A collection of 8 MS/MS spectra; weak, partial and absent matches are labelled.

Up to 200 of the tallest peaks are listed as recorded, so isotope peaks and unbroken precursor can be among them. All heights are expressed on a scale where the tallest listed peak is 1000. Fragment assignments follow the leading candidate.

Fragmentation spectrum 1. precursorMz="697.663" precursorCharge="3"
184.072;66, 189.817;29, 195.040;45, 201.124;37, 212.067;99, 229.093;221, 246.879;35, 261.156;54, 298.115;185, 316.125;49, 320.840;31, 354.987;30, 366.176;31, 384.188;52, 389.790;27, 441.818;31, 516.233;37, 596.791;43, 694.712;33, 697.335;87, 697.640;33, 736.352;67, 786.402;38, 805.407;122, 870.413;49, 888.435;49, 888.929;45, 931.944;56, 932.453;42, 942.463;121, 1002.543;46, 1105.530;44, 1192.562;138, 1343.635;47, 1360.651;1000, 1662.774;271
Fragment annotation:
261.156 → y2
805.407 → y7
942.463 → y8
1105.530 → y9
1192.562 → y10
596.791 → y10^2+
1360.651 → y12
1662.774 → y15
888.435 → y16^2+
931.944 → y17^2+
229.093 → b2
316.125 → b3
1343.635 → y12-17
736.352 → y13-17^2+
212.067 → b2-17
298.115 → b3-18
201.124 → internal SI
384.188 → internal SQPA
932.453 → y17^2+ iso1
Match: NNSISSQPASYHSVQETNK
ID confidence: 0.99
Theoretical neutral mass: 2089.9665 Da | Share of listed intensity explained: 80% | Stretches of unproven order: S5-Q7, P8-A9, S13-T17, N18-K19

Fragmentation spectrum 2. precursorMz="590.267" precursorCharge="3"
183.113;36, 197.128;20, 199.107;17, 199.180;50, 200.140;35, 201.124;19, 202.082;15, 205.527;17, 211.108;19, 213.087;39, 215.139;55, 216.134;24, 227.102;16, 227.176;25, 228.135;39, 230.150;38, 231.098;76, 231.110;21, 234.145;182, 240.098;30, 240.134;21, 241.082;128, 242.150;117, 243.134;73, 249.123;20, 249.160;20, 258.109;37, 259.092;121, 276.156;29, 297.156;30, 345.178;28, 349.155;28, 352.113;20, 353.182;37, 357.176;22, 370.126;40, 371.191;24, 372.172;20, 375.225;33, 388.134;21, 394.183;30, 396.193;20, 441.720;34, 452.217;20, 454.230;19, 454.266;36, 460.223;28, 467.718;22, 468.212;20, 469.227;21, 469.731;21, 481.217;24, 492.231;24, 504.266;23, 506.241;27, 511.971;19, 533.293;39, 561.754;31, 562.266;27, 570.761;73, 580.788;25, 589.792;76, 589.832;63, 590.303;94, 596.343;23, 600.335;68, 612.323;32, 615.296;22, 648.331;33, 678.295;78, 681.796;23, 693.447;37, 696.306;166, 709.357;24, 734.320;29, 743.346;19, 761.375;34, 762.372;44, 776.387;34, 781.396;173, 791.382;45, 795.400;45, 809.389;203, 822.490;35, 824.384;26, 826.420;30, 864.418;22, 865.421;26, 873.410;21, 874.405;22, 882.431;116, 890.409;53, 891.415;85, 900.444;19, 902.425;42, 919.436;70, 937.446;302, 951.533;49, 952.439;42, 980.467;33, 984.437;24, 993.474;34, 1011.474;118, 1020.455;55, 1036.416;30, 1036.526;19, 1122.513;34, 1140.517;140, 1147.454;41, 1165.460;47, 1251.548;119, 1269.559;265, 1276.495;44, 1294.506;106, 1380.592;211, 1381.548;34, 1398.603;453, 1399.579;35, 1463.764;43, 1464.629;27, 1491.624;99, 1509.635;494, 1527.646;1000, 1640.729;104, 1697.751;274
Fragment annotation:
234.145 → y2
492.231 → y4
648.331 → y5
795.400 → y6
882.431 → y7
441.720 → y7^2+
1011.474 → y8
506.241 → y8^2+
1140.517 → y9
570.761 → y9^2+
1269.559 → y10
1398.603 → y11
1527.646 → y12
1640.729 → y13
1697.751 → y14
242.150 → b3
371.191 → b4
216.134 → y2-18
345.178 → y3-18
864.418 → y7-18
1122.513 → y9-18
561.754 → y9-18^2+
1251.548 → y10-18
1380.592 → y11-18
1509.635 → y12-18
353.182 → b4-18
215.139 → internal IE-28
231.098 → internal EE-28
241.082 → internal EE-18
243.134 → internal IE
259.092 → internal EE
370.126 → internal EEE-18
388.134 → internal EEE
562.266 → internal FREE
Match: AGIEEEEESFREESK
ID confidence: 0.99
Theoretical neutral mass: 1767.7799 Da | Share of listed intensity explained: 54% | Stretches of unproven order: S14-K15

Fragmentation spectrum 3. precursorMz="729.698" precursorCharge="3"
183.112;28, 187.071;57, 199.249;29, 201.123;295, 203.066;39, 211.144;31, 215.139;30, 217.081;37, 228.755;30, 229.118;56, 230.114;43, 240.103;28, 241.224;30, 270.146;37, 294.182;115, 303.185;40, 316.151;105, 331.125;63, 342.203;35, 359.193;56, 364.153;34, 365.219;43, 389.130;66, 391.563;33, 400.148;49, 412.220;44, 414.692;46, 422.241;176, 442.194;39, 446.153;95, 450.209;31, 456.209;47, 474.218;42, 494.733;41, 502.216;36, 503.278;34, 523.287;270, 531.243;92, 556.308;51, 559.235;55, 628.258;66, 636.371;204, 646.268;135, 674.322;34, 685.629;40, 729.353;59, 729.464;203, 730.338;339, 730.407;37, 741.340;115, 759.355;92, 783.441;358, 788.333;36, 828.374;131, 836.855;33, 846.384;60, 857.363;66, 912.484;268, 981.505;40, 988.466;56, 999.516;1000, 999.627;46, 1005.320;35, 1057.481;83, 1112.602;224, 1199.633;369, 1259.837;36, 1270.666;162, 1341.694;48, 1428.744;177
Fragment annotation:
294.182 → y2
365.219 → y3
183.112 → y3^2+
422.241 → y4
523.287 → y5
636.371 → y6
783.441 → y7
912.484 → y8
999.516 → y9
1112.602 → y10
1199.633 → y11
1270.666 → y12
1341.694 → y13
1428.744 → y14
201.123 → b2
316.151 → b3
531.243 → b6
646.268 → b7
759.355 → b8
846.384 → b9
988.466 → b11
981.505 → y9-18
442.194 → b5-18
628.258 → b7-18
741.340 → b8-18
828.374 → b9-18
1057.481 → b12-18
187.071 → internal AD
203.066 → internal DS
215.139 → internal LT
217.081 → internal SE
229.118 → internal ID
230.114 → internal SAA
331.125 → internal DSGA
359.193 → internal ASIS
364.153 → internal SEF
Match: SIDSGADISAASISEFLTGAFK
ID confidence: 0.99
Theoretical neutral mass: 2186.0743 Da | Share of listed intensity explained: 73% | Stretches of unproven order: S1-I2, S4-A6, F21-K22

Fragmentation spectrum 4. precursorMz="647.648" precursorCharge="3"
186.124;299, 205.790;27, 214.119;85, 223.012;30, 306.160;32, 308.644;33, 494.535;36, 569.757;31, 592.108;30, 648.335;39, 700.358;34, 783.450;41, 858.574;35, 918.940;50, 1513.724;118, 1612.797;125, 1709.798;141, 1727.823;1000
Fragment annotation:
783.450 → y7
1513.724 → y13
1612.797 → y14
1727.823 → y15
214.119 → b2
1709.798 → y15-18
186.124 → a2
Match: NVDVDENDKEGSHINKK
ID confidence: 0.90
Theoretical neutral mass: 1939.9235 Da | Share of listed intensity explained: 83% | Stretches of unproven order: N1-V2, D5-E10, G11-K17

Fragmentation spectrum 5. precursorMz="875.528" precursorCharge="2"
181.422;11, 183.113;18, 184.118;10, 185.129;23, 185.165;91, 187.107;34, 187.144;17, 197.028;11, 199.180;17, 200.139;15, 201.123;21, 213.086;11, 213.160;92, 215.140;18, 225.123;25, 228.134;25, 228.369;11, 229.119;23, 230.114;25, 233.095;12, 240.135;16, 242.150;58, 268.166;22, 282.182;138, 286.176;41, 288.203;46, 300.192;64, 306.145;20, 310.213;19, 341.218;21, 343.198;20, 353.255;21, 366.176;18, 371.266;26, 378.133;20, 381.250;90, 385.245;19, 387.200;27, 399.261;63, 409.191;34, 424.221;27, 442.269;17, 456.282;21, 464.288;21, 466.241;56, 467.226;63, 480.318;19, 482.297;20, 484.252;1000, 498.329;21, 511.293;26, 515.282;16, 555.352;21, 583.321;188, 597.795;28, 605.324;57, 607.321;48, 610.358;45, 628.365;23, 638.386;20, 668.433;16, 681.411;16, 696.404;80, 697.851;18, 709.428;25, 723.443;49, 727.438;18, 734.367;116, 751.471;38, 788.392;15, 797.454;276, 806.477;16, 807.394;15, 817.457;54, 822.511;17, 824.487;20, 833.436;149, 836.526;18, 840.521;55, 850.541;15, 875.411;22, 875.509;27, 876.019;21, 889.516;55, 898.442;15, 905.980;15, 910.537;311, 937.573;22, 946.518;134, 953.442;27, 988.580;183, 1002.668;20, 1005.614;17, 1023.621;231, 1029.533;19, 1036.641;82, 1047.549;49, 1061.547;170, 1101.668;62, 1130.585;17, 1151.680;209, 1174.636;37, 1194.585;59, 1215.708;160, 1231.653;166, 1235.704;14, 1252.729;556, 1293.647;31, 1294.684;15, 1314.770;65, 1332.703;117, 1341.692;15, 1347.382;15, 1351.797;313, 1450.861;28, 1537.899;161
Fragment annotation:
387.200 → y3
484.252 → y4
583.321 → y5
696.404 → y6
797.454 → y7
910.537 → y8
1023.621 → y9
1151.680 → y10
1252.729 → y11
1351.797 → y12
1450.861 → y13
1537.899 → y14
213.160 → b2
300.192 → b3
399.261 → b4
498.329 → b5
727.438 → b7
840.521 → b8
466.241 → y4-18
467.226 → y4-17
1005.614 → y9-18
1235.704 → y11-17
282.182 → b3-18
381.250 → b4-18
480.318 → b5-18
709.428 → b7-18
822.511 → b8-18
1036.641 → b10-18
185.165 → a2
371.266 → a4
183.113 → internal VT-18
187.107 → internal VS
187.144 → internal LT-28
201.123 → internal VT
213.086 → internal PD
215.140 → internal LT
230.114 → internal TQ
242.150 → internal QL
268.166 → internal VSV-18
286.176 → internal VSV
310.213 → internal LVP
343.198 → internal TQL
385.245 → internal VSVV
442.269 → internal VTQL
456.282 → internal TQLL
Match: LVSVVTQLLTLVPPDR
ID confidence: 0.99
Theoretical neutral mass: 1749.0400 Da | Share of listed intensity explained: 62% | Stretches of unproven order: L1-V2, P14-R16

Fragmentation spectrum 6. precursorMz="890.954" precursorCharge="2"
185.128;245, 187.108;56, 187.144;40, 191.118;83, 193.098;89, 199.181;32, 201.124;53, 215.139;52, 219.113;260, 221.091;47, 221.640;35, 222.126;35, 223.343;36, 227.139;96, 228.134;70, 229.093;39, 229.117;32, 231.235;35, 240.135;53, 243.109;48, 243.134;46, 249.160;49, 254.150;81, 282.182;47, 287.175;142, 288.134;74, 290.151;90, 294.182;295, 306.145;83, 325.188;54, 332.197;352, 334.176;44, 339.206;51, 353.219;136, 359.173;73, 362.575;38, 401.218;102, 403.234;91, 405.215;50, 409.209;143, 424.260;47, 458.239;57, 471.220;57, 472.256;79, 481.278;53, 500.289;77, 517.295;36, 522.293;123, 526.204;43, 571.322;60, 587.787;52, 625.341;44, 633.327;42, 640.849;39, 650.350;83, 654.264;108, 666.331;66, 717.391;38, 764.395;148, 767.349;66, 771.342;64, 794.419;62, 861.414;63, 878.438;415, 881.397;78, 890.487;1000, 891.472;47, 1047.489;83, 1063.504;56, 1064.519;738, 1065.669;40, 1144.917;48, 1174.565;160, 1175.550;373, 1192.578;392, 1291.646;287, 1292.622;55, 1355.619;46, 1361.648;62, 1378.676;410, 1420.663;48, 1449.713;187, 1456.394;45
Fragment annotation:
294.182 → y2
409.209 → y3
522.293 → y4
650.350 → y5
764.395 → y6
878.438 → y7
1064.519 → y8
1192.578 → y9
1291.646 → y10
1378.676 → y11
1449.713 → y12
185.128 → b2
332.197 → b3
403.234 → b4
717.391 → b7
633.327 → y5-17
861.414 → y7-17
1047.489 → y8-17
1174.565 → y9-18
1175.550 → y9-17
587.787 → y9-18^2+
1361.648 → y11-17
472.256 → b5-18
571.322 → b6-18
187.108 → internal SV
191.118 → internal AF-28
201.124 → internal LD-28
219.113 → internal AF
228.134 → internal VQ
229.093 → internal NN
229.117 → internal LD
243.109 → internal NQ
288.134 → internal FAS-18
290.151 → internal AFA
306.145 → internal FAS
405.215 → internal FASV
471.220 → internal NQLD
Match: LAFASVQWNNQLDFK
ID confidence: 0.99
Theoretical neutral mass: 1779.8944 Da | Share of listed intensity explained: 62% | Stretches of unproven order: L1-A2, F14-K15

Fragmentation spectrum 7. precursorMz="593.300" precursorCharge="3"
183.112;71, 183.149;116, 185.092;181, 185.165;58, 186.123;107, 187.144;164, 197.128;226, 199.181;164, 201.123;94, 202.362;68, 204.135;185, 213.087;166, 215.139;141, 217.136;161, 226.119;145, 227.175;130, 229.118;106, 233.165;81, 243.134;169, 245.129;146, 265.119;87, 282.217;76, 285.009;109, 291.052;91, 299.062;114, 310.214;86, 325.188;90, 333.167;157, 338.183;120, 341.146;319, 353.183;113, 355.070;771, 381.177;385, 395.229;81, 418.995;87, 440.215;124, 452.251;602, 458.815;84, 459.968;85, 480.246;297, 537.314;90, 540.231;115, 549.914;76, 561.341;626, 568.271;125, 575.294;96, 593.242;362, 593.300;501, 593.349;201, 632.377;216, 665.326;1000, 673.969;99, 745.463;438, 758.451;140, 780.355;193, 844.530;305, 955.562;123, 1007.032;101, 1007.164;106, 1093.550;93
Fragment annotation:
338.183 → y2
568.271 → y4
665.326 → y5
333.167 → y5^2+
780.355 → y6
540.231 → b5-18
593.300 → precursor^3+
Match: EGEIEILTIDPTEYR
ID confidence: 0.90
Theoretical neutral mass: 1776.8782 Da | Share of listed intensity explained: 19% | Stretches of unproven order: E1-I9, T12-E13, Y14-R15

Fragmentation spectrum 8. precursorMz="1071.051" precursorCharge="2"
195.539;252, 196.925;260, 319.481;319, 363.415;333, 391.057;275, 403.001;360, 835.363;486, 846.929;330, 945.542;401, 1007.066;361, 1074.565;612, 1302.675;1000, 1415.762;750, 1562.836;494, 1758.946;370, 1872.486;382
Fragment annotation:
1074.565 → y10
1302.675 → y12
1415.762 → y13
1562.836 → y14
Match: IYTNSFIDIMEVLGIEAGR
ID confidence: 0.60

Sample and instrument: Sample: Saccharomyces cerevisiae. The study asks whether structural motifs in yeast nucleoporins drive co-translational assembly of nuclear pore subcomplexes. Quantitative mass spectrometry of StrepII-tagged Nsp1 pull-downs compared complex composition between Nup57 wild-type and Nup57 mutant strains (alpha-beta domain deletion and CCS1 chimeras with Nup82). Proteins were cut into peptides with trypsin. The mass spectrometer was Orbitrap Fusion Lumos. Multiply charged fragments may be listed at their singly charged m/z, since the data were charge-deconvoluted.